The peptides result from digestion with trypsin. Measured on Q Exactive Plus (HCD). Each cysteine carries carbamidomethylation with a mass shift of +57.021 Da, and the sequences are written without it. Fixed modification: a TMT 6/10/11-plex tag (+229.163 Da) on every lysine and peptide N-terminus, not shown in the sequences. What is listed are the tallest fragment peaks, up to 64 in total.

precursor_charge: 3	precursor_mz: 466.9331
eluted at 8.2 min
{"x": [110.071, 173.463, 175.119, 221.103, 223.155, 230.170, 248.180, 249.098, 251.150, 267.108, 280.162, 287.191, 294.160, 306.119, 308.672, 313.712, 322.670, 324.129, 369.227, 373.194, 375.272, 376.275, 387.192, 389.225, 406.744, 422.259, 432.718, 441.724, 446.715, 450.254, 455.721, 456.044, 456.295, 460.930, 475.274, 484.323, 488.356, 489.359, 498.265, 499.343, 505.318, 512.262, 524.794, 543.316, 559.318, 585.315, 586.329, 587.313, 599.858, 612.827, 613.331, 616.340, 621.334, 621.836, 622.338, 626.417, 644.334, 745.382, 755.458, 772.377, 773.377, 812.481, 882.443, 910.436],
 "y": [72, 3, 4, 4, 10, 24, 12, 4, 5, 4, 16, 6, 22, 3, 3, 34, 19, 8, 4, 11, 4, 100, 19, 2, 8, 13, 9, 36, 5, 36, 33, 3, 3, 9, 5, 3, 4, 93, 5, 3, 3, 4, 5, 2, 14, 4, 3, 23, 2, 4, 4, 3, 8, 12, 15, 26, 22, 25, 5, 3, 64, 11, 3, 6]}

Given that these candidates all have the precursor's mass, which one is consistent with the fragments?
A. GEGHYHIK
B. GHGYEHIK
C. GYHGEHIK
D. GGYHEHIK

C, which is GYHGEHIK.

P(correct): 0.99
Assignments: 376.275 y1, 489.359 y2, 110.071 imm. H, 773.377 b5, 450.254 b2, 313.712 y3++, 455.721 b6++, 626.417 y3, 745.382 a5, 230.170 intact tag, 587.313 b3, 294.160 b3++, 644.334 b4, 322.670 b4++, 387.192 b5++, 559.318 a3, 422.259 a2, 812.481 y5, 223.155 internal HI-CO, 460.930 precursor-H2O+++, 324.129 internal HGE, 406.744 y5++, 287.191 b1, 910.436 b6, 251.150 internal HI, 475.274 y6++, 446.715 b6-H2O++, 755.458 y4, 512.262 b7++, 249.098 internal EH-H2O, 267.108 internal EH, 369.227 y4-H2O++, 306.119 internal HGE-H2O, 616.340 a4, 882.443 a6